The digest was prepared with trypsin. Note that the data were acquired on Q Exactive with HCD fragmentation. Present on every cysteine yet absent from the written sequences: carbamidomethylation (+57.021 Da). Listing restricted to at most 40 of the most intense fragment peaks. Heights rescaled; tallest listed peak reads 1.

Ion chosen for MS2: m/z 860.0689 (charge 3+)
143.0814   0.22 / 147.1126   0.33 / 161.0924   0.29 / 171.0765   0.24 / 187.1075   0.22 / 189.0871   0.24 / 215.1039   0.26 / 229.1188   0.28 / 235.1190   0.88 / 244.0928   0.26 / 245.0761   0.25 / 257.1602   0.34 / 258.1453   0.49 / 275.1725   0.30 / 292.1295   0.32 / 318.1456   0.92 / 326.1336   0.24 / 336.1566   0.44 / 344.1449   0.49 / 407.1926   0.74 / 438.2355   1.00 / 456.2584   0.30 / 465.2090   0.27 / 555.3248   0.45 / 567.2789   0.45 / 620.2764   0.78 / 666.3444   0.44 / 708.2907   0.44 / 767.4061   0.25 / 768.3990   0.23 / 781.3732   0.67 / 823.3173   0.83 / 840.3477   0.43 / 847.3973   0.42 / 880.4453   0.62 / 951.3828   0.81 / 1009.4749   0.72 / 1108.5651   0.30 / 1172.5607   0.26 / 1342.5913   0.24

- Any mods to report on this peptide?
  Negative.

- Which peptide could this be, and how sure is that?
  1. STFAIPHTENEDQVEVDVEYQK	99%

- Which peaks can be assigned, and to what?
  y1+ 147.1126; y2+ 275.1725; y3+ 438.2355; y4+ 567.2789; y5+ 666.3444; y6+ 781.3732; y7+ 880.4453; y8+ 1009.4749; y9+ 1108.5651; b2+ 189.0871; b3+ 336.1566; b4+ 407.1926; b12+ 1342.5913; y2-H2O+ 257.1602; y2-NH3+ 258.1453; b2-H2O+ 171.0765; b3-H2O+ 318.1456; a2+ 161.0924; int. VD-CO 187.1075; int. VD 215.1039; int. VE 229.1188; int. PH 235.1190; int. EN 244.0928; int. ED 245.0761; int. YQ 292.1295; int. EVD-H2O 326.1336; int. EVD 344.1449; int. PHTE 465.2090; int. PHTENE 708.2907

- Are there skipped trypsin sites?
  Zero.

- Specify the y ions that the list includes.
  y1, y2, y3, y4, y5, y6, y7, y8 and y9.

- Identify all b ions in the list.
  b2, b3, b4 and b12.

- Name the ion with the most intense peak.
  Assignment for m/z 438.2355: y3+, i.e. the last 3 residues (YQK), charge 1+.